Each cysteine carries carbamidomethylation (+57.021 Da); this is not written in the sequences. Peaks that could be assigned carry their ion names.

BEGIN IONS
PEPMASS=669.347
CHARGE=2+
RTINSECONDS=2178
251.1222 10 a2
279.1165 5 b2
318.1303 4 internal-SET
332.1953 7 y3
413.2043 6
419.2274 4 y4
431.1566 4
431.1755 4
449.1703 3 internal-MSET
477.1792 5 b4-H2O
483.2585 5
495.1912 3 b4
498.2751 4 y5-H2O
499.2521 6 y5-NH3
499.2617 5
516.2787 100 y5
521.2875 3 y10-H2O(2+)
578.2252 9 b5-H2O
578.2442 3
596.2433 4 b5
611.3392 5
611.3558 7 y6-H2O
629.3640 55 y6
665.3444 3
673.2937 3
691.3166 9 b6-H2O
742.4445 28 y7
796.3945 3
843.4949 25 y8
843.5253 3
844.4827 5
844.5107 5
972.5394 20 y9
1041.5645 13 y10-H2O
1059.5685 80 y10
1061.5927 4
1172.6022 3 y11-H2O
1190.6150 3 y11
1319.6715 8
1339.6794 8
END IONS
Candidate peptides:
1) FMSETILPSGQK	99%
PTMs: none; Elemental formula: C59H96N14O19S; Monoisotopic mass: 1336.6697 Da; Explained intensity: 84%; Cleavages seen: 9 of 11; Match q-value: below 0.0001; Order taken from the database: G10-K12

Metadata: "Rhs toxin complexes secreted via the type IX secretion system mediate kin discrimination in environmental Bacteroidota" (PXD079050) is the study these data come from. This sample is of Chryseobacterium nematophagum origin. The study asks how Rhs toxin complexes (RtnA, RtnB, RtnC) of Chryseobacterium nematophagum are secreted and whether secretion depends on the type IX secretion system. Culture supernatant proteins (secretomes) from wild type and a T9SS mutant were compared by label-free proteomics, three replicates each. Experimental condition: material: culture supernatant (secreted proteins); genotype: wild type; time: overnight culture; extract: TCA precipitation. The proteins underwent trypsin digestion. The instrument used was timsTOF HT.